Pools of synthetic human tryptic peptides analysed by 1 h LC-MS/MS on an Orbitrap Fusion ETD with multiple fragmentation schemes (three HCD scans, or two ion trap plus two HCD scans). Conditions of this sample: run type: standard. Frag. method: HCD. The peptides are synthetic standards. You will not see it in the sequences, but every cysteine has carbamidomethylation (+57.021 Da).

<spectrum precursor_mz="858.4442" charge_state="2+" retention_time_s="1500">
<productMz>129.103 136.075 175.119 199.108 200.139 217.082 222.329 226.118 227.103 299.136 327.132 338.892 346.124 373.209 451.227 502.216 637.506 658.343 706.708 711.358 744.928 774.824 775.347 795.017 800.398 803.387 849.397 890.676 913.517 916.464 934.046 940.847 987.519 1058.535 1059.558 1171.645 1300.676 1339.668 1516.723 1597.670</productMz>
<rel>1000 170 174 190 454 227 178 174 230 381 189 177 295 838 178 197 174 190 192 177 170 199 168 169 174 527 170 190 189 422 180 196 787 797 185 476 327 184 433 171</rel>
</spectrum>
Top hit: AKSEELAALSSQQPEK (near certain)
Formula: C72H122N20O28 | Calculated mass: 1714.8737 Da | Precursor mass error: +0.1 ppm | Share of listed intensity explained: 65% | Residues whose order the peaks leave open: A1-K2, S3-E4, S10-Q13, P14-K16
Marked peaks:
| m/z | ion |
|---|---|
| 129.10 | y1-18 |
| 199.11 | int(PE-28) |
| 200.14 | b2 |
| 217.08 | int(SE) |
| 226.12 | int(QP) |
| 227.10 | int(PE) |
| 346.12 | int(SEE) |
| 373.21 | y3 |
| 658.34 | b6 |
| 711.36 | b7-18 |
| 803.39 | y7 |
| 913.52 | b9 |
| 916.46 | y8 |
| 987.52 | y9 |
| 1058.54 | y10 |
| 1171.65 | y11 |
| 1300.68 | y12 |
| 1516.72 | y14 |